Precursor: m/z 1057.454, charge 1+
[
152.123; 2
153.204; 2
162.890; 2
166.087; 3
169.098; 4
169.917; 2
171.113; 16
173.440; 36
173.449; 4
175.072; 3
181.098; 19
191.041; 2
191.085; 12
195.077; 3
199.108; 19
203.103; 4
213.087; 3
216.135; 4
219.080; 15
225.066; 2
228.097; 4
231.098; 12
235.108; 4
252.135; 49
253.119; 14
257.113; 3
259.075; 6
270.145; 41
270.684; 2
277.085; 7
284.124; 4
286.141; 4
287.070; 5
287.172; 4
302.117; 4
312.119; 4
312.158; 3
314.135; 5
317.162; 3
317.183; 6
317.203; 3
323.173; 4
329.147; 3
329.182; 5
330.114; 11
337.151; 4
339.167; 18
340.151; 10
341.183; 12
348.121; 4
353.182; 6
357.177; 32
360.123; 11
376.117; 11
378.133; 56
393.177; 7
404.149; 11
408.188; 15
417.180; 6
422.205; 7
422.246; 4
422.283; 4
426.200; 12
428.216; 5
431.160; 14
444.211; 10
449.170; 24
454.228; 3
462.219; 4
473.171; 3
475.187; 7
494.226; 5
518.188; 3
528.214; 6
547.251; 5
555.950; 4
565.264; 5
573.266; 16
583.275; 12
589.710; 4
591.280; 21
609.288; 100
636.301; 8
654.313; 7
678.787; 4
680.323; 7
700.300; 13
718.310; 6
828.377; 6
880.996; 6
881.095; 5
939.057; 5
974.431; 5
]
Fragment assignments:
| m/z | ion |
|---|---|
| 166.087 | y1 +F |
| 253.119 | y2 +S |
| 340.151 | y3 +S |
| 609.288 | y6 +PTA |
| 680.323 | y7 +A |
| 231.098 | b2 +TE |
| 378.133 | b3 +M(+15.99) |
| 449.170 | b4 +A |
| 718.310 | b7 +PTA |
| 235.108 | y2-H2O |
| 393.177 | y4-H2O |
| 494.226 | y5-H2O |
| 591.280 | y6-H2O |
| 314.135 | b3-CH4SO |
| 528.214 | b5-H2O |
| 583.275 | b6-CH4SO |
| 654.313 | b7-CH4SO |
| 700.300 | b7-H2O |
| 828.377 | b9-CH4SO |
| 203.103 | a2 |
| 252.135 | int. APT-H2O |
| 270.145 | int. APT |
| 330.114 | int. EM(+15.99)A-H2O |
| 341.183 | int. APTA |
| 348.121 | int. EM(+15.99)A |
| 357.177 | int. PTAS |
| 417.180 | int. M(+15.99)APT |
| 444.211 | int. PTASS |
Interpretation: TEM(+15.99)APTASSF
Chance of being right: 99%
Modified residues: oxidation on M3
Molecular formula: C44H68N10O18S
Calculated monoisotopic mass: 1056.4434 Da
Explained intensity: 53%
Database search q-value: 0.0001
Source protein: ADP-ribosylation factor-like protein 4D (ARL4D, P49703)
Location: 6-15
Organism: Homo sapiens
Measured neutral mass: 1056.447 Da
Order taken from the database: T1-E2, P5-A7

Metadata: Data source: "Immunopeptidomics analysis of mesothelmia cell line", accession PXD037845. Organism(s): Homo sapiens. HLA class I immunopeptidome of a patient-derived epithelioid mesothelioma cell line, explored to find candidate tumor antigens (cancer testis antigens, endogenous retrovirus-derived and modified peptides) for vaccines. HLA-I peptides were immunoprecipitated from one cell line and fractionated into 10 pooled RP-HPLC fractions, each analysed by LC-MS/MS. The spectra come from peptides that were not subjected to protease digestion. Instrument of acquisition: Orbitrap Fusion.